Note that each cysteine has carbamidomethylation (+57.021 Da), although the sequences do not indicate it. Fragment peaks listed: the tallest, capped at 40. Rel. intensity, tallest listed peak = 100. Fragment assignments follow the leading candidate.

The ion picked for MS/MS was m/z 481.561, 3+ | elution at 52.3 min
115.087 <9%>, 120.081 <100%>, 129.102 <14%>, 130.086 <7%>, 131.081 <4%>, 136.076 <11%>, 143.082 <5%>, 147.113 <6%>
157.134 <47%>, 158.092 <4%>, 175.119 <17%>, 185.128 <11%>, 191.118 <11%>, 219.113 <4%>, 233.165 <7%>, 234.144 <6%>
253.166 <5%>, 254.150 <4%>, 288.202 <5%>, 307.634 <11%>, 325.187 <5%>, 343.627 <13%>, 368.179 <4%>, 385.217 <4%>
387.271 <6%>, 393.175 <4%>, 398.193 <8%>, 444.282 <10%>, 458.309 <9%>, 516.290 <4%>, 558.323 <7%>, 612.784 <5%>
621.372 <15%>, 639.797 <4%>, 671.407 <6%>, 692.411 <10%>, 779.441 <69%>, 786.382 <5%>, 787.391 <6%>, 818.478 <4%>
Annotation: 175.119 y1+, 288.202 y2+, 516.290 y4+, 612.784 y10++, 219.113 b2+, 158.092 y1-NH3+, 385.217 y3-NH3+, 639.797 y11-NH3++, 191.118 a2+, 120.081 immonium F
Candidates:
* FASNIDLQNNIR with a calcium ion in place of two protons (+37.947 Da) (unlocalised), tentative

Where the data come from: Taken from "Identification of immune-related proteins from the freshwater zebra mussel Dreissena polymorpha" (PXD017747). The sample was obtained from Dreissena polymorpha. The protein sample was treated with trypsin for digestion. Spectra from Q Exactive HF.